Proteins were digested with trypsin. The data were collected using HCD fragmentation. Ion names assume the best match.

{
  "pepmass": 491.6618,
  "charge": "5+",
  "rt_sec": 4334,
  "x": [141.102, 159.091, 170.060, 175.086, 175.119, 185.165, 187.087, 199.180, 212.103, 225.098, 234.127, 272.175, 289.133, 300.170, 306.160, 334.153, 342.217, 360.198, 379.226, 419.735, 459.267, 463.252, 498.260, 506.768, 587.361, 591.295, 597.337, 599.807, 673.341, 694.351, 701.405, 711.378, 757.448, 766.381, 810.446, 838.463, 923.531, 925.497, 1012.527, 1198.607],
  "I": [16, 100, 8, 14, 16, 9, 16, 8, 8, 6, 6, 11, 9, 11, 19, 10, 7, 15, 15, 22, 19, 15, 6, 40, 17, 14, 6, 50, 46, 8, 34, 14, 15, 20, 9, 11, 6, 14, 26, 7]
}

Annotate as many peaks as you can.
y1 175.119, y3 360.198, y4 459.267, y5 587.361, y6 701.405, y7 838.463, y7²⁺ 419.735, y8 925.497, y8²⁺ 463.252, y9 1012.527, y9²⁺ 506.768, y10 1198.607, y10²⁺ 599.807, y11²⁺ 673.341, y12²⁺ 766.381, b3 342.217, b7 711.378, b8 810.446, b9 923.531, y10-NH3²⁺ 591.295, b7-NH3 694.351, internal-NP 212.103, internal-SH 225.098, internal-LW-CO 272.175, internal-LW 300.170, internal-WF-CO 306.160, internal-WF 334.153, imm(W) 159.091

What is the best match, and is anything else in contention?
VKNPNSAVLWFWSSHNKVNAR
Confidence: 99%

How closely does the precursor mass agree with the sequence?
Calculation gives m/z 491.6616, hence an error of +0.4 ppm.